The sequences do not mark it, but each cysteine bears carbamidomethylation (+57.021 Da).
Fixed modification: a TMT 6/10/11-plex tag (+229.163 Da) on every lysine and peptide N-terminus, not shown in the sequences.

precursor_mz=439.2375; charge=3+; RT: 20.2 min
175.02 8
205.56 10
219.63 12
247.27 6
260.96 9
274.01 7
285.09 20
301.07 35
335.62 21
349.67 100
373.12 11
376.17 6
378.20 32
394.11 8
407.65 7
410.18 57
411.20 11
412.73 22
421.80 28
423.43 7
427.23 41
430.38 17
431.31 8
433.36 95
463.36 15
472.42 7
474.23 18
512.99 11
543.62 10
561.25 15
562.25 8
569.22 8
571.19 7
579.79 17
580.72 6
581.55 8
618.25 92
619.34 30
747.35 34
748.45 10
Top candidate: AHMEGSTVVR - 99%
PTMs: only the fixed ones
Chemical formula: C52[13C]4H95N16[15N]O17S
Theoretical neutral mass: 1314.6917 Da
Error: -0.8 ppm
Intensity explained: 76%
Bond coverage: 9 of 9
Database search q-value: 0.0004
Source protein: Sucrase-isomaltase, intestinal (Mgam, A0A571BF69)
Residues: 2495-2504
Observed mass: 1314.691 Da
Residues the ladder does not order: none
Assigned peaks: {"y1": 175.02, "b2^2": 219.63, "y2": 274.01, "b3^2": 285.09, "b1": 301.07, "b4^2": 349.67, "y3": 373.12, "b5^2": 378.20, "a2": 410.18, "b6-H2O^2": 412.73, "b6^2": 421.80, "parent-H2O^3": 433.36, "b7-H2O^2": 463.36, "b7^2": 472.42, "y4": 474.23, "y5": 561.25, "b3": 569.22, "b9^2": 571.19, "y6": 618.25, "y6+i": 619.34, "y7": 747.35, "y7+i": 748.45}

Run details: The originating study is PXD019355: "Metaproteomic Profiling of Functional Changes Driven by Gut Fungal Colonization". The specimen is from Mus musculus. Sample conditions: material: jejunal tissue. Peptides were produced with trypsin as the protease. The fragmentation method was CID, and the measurements were made on Orbitrap Fusion Lumos. Fragment masses are of low resolution, good to about 0.5 m/z.